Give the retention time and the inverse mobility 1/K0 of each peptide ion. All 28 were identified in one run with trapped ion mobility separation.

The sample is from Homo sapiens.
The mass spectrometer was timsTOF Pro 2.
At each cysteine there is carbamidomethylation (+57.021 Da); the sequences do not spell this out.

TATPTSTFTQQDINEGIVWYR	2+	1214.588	80.9	1.280
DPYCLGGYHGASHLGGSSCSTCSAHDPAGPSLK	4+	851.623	51.7	1.080
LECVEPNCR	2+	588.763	32.9	0.897
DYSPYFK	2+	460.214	51.7	0.838
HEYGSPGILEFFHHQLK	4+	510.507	69.6	0.805
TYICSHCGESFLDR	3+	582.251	52.0	0.847
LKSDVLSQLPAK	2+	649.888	52.4	1.030
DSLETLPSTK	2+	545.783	47.4	0.900
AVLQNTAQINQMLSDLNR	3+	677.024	83.7	0.941
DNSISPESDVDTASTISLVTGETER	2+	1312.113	81.7	1.313
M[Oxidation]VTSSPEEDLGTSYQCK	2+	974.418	48.9	1.155
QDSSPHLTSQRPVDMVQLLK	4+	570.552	67.0	0.927
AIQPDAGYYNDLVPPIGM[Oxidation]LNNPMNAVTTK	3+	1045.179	94.1	1.072
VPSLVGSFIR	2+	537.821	75.0	0.906
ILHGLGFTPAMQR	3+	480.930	59.9	0.788
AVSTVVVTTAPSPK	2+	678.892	49.5	1.053
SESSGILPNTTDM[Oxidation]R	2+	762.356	46.0	1.035
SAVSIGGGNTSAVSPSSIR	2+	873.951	55.8	1.104
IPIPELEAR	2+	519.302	64.4	0.883
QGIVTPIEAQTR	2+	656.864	53.1	0.965
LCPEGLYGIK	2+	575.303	60.0	0.923
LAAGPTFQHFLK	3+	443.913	60.9	0.818
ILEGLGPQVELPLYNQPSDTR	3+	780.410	88.7	0.992
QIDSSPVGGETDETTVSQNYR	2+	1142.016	52.9	1.234
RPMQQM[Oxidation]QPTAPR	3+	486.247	28.0	0.839
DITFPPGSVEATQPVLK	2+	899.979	78.1	1.127
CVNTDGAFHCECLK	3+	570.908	42.7	0.922
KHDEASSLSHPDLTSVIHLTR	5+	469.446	60.4	0.865